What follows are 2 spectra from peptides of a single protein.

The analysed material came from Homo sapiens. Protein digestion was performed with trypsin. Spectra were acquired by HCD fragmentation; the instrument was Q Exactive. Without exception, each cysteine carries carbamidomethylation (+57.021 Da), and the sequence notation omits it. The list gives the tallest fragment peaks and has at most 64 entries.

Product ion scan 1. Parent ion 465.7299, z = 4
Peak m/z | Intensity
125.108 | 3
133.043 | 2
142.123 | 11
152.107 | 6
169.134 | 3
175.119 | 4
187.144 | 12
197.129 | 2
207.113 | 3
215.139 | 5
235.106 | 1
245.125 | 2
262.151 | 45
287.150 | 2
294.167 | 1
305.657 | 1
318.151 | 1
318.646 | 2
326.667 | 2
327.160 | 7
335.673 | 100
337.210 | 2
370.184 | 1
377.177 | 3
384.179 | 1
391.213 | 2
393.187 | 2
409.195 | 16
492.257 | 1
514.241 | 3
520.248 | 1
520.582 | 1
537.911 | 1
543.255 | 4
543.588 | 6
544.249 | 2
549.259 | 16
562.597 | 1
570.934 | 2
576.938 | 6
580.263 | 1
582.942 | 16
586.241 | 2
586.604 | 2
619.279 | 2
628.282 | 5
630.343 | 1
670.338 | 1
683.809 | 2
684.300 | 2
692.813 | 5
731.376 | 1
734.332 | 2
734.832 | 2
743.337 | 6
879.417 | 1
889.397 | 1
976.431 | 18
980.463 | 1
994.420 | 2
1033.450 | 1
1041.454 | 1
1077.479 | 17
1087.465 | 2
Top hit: LTSFRPAACAN(deam)HRDSR - almost certain, 99%
Assignments: 133.043 = immonium C(cam), 175.119 = y(1), 187.144 = a(2), 197.129 = b(2)-H2O, 207.113 = int(SF-CO), 215.139 = b(2), 235.106 = int(SF), 245.125 = y(2)-NH3, 262.151 = y(2), 294.167 = b(5)-H2O^2, 326.667 = y(5)-H2O^2, 327.160 = y(5)-NH3^2, 335.673 = y(5)^2, 377.177 = y(3), 384.179 = y(6)-H2O^2, 393.187 = y(6)^2, 409.195 = int(N(deam)HR), 492.257 = int(TSFR), 520.248 = y(13)^3, 520.582 = y(13)^3 isotope, 549.259 = y(14)^3, 562.597 = b(15)^3, 582.942 = y(15)^3, 619.279 = y(11)-H2O^2, 628.282 = y(11)^2, 670.338 = y(5), 1087.465 = y(9)

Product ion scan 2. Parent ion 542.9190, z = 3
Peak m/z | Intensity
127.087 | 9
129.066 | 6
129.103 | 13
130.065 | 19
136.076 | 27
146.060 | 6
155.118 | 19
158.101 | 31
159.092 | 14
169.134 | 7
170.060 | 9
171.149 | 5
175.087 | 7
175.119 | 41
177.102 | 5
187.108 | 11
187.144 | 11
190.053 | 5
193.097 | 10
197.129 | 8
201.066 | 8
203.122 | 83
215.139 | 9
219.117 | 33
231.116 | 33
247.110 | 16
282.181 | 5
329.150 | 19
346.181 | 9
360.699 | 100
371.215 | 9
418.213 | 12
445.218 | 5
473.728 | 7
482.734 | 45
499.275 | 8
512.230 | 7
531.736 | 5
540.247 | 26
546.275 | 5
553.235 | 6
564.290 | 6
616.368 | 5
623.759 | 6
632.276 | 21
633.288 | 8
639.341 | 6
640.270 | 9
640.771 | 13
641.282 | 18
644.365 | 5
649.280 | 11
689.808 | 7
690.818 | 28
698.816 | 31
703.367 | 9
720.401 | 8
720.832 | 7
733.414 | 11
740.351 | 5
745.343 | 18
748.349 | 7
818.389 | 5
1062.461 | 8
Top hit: M(ox)VVW(ox)DEDGFQGRR - highly likely, 90%
Assignments: 159.092 = immonium W, 175.119 = y(1), 219.117 = a(2), 247.110 = b(2), 282.181 = b(3)-CH4SO, 346.181 = b(3), 360.699 = y(6)^2, 371.215 = y(3)-NH3, 418.213 = y(7)^2, 473.728 = y(8)-H2O^2, 482.734 = y(8)^2, 499.275 = y(4)-NH3, 531.736 = y(9)-NH3^2, 540.247 = y(9)^2, 632.276 = y(10)-H2O^2, 641.282 = y(10)^2, 690.818 = y(11)^2, 703.367 = y(6)-NH3, 720.401 = y(6), 740.351 = y(12)^2, 818.389 = y(7)-NH3, 1062.461 = y(9)-NH3

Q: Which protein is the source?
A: Beta-crystallin A4 (CRYBA4, P53673).

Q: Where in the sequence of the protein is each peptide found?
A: MVVWDEDGFQGRR (14-26), LTSFRPAACANHRDSR (91-106).

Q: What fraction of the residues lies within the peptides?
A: 29 of 196 residues; coverage 15%.